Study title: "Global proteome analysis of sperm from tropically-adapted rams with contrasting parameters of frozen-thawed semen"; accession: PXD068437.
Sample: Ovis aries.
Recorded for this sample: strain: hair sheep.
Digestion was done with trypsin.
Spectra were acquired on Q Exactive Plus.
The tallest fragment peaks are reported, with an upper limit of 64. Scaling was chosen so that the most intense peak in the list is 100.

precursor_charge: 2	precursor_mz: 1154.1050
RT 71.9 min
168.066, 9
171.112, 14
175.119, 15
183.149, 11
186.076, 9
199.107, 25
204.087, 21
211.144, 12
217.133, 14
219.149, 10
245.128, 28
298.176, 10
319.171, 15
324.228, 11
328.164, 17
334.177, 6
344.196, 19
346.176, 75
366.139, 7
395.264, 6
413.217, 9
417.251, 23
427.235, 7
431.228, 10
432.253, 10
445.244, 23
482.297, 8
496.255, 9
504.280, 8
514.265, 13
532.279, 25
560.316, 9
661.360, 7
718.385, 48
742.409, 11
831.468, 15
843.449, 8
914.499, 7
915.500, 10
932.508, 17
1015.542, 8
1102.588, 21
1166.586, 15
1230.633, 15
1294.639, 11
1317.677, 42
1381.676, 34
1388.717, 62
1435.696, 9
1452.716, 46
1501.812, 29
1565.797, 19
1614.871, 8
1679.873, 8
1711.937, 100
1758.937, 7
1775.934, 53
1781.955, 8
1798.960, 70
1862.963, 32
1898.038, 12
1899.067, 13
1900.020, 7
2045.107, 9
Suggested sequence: TPFVSPLLASQSM[+15.9949]TIGTQIGSR [high, 99%]
Modifications: oxidation on M13
Precursor mass error: +0.6 ppm
Explained intensity: 85%
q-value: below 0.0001
Order not fixed by the main ion series: T1-P2, P6-L7, S12-M13, G20-S21
Ion assignments:
175.119: y1
319.171: y3
432.253: y4
560.316: y5
661.360: y6
718.385: y7
831.468: y8
932.508: y9
1166.586: y11
1294.639: y12
1381.676: y13
1452.716: y14
1565.797: y15
1775.934: y17
1862.963: y18
199.107: b2
346.176: b3
445.244: b4
532.279: b5
742.409: b7
245.128: y2-NH3
914.499: y9-H2O
915.500: y9-NH3
1102.588: y11-CH4SO
1317.677: y13-CH4SO
1388.717: y14-CH4SO
1435.696: y14-NH3
1614.871: y16-CH4SO
1711.937: y17-CH4SO
1798.960: y18-CH4SO
1898.038: y19-CH4SO
2045.107: y20-CH4SO
328.164: b3-H2O
427.235: b4-H2O
514.265: b5-H2O
171.112: a2
417.251: a4
504.280: a5
183.149: internal PL-CO
211.144: internal PL
298.176: internal SPL
324.228: internal PLL
334.177: internal FVS
344.196: internal PFV
395.264: internal PLLA
431.228: internal PFVS
482.297: internal PLLAS